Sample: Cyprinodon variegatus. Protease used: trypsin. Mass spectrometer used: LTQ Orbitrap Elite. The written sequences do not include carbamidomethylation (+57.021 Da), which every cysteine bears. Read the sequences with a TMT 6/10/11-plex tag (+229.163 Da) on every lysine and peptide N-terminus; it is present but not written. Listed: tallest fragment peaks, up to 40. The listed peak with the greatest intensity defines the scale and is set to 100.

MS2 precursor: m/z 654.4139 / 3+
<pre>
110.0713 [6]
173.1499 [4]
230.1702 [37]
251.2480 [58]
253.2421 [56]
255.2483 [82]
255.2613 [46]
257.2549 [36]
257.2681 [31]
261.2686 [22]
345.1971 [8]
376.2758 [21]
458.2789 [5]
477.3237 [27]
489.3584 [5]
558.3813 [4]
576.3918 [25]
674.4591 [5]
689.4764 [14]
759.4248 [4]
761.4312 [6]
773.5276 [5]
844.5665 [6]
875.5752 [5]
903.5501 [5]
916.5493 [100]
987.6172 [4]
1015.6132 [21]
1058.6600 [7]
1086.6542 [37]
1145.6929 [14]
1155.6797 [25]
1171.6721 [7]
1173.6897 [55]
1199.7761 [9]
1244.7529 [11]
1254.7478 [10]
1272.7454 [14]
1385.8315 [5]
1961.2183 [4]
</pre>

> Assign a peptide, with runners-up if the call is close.
- DKVDVASVIVTK, probability 99%

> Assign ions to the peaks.
376.2758,y1
477.3237,y2
576.3918,y3
689.4764,y4
875.5752,y6
345.1971,b1
916.5493,b4
1015.6132,b5
1086.6542,b6
1173.6897,b7
1272.7454,b8
1385.8315,b9
558.3813,y3-H2O
1155.6797,b7-H2O
1254.7478,b8-H2O
674.4591,a2
773.5276,a3
987.6172,a5
1058.6600,a6
1145.6929,a7
1244.7529,a8
1961.2183,prec
230.1702,tag ion